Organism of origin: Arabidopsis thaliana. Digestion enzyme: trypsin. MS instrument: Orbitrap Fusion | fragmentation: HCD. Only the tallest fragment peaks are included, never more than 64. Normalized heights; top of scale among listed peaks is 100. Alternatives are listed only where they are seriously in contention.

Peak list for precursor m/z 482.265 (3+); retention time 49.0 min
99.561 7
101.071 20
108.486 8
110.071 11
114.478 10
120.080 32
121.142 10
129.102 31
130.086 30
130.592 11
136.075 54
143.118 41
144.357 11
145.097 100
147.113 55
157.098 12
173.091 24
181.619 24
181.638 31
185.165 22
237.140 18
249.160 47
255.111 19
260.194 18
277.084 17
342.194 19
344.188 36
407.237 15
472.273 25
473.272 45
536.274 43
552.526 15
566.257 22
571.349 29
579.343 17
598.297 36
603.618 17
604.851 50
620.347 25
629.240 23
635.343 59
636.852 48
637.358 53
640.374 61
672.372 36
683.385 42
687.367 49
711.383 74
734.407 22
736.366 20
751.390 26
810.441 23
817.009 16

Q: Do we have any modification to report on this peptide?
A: Yes, report oxidation on M11.

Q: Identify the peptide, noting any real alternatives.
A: TADRPGLVVEM[Oxidation]IK
Estimated confidence: almost certain
Other possibilities: none close

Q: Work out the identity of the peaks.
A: 129.102: y1-H2O+, 130.086: y1-NH3+, 145.097: a2+, 147.113: y1+, 173.091: b2+, 260.194: y2+, 407.237: y3+, 472.273: y4-CH4SO+, 536.274: y4+, 579.343: y10++, 598.297: b6+, 604.851: y11-CH4SO++, 635.343: y5+, 636.852: y11++, 637.358: y11++ M+1, 640.374: y12-CH4SO++, 672.372: y12++, 683.385: a7+, 711.383: b7+, 734.407: y6+, 810.441: b8+

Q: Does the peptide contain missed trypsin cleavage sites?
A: Zero missed sites.

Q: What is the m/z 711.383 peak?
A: The m/z 711.383 peak is b7+, meaning the first 7 residues (TADRPGL), charge 1+.

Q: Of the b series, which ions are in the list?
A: b2, b6, b7 and b8.